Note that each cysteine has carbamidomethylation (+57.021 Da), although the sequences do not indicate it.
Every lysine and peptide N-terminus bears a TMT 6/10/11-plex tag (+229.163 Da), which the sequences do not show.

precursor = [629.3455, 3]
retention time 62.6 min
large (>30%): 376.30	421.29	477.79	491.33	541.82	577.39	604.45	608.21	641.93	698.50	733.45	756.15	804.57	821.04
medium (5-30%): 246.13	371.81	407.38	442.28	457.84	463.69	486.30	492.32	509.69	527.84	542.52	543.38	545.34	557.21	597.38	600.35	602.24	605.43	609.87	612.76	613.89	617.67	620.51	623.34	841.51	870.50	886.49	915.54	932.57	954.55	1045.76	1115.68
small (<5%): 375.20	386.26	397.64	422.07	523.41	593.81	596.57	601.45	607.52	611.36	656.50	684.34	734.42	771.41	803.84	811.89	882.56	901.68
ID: NM[Oxidation]HNVLQAELDK
Reliability: 99%
Formula: C75[13C]8H138N20[15N]2O25S
Precursor error: +0.7 ppm
Intensity explained: 70%
From protein: Centromere protein F (CENPF, P49454)
Residues: 430-441
Neutral mass: 1885.015 Da
Order not shown by the fragments: N1-N4, L10-D11
Annotated peaks:
  371.81 b4^2
  376.30 y1
  421.29 b5^2
  477.79 b6^2
  491.33 y2 or b2
  523.41 y7^2
  541.82 b7^2
  577.39 b8^2
  600.35 a3
  604.45 y3
  605.43 y3 M+1
  611.36 b3-NH3
  641.93 b9^2
  698.50 y10^2 or b10^2
  733.45 y4
  734.42 y4 M+1
  756.15 b11^2
  804.57 y5
  841.51 b5
  915.54 y6-NH3
  932.57 y6
  954.55 b6
  1045.76 y7

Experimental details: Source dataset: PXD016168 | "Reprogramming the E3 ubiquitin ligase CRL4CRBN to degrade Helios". Organism: Homo sapiens. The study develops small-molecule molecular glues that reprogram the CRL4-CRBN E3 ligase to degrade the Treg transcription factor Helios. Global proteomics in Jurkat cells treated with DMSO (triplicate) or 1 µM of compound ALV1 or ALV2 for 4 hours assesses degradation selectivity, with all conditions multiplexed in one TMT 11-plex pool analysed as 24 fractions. Recorded for this sample: run type: fraction series; strain: Jurkat; material: cells; health: T-cell acute lymphoblastic leukemia cell line; time: 4 hours; tmt channels: vehicle (DMSO) x3, ALV1 1 µM, ALV2 1 µM; fraction: 12. Proteins were cut into peptides with trypsin. Instrument used: Orbitrap Fusion Lumos. Fragmentation used: CID. The fragment scans are low resolution (about ±0.5 m/z).